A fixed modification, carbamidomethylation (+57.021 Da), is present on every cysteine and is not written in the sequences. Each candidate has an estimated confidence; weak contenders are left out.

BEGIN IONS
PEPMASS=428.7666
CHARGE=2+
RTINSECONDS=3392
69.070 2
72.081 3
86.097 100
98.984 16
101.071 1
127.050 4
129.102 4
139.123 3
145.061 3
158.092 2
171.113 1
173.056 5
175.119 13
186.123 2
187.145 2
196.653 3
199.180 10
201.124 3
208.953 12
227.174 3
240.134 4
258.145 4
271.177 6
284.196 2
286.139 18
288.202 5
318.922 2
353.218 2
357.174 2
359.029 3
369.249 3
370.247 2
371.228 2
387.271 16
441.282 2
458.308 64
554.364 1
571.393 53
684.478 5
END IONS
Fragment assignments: y1 +R at 175.119, y2 +L at 288.202, y3 +V at 387.271, y4 +A at 458.308, y5 +L at 571.393, y6 +I at 684.478, b2 +GD at 173.056, b3 +I at 286.139, y1-NH3 at 158.092, y2-NH3 at 271.177, y3-NH3 at 370.247, y4-NH3 at 441.282, y5-NH3 at 554.364, a2 at 145.061, a3 at 258.145, internal-AV at 171.113, internal-IL-CO at 199.180, internal-IL at 227.174, internal-LAV at 284.196, imm. V at 72.081, imm. L/I at 86.097
Call: GDILAVLR
Conf.: high, 99%
Bond coverage: 6 of 7 | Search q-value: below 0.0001 | Protein match: Cell division control protein (SMACR_03398, A0A8S8ZSD0) | Observed mass: 855.519 Da

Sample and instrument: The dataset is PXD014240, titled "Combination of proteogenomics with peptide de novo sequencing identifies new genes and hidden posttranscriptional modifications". Sample from Sordaria macrospora. Experimental condition: strain: R19027 (wild type); genotype: wild type; genome: PRJNA391581; material: mycelium; time: 7 days; medium: BMM liquid medium; method: trypsin digestion, pH 8. enzyme=trypsin.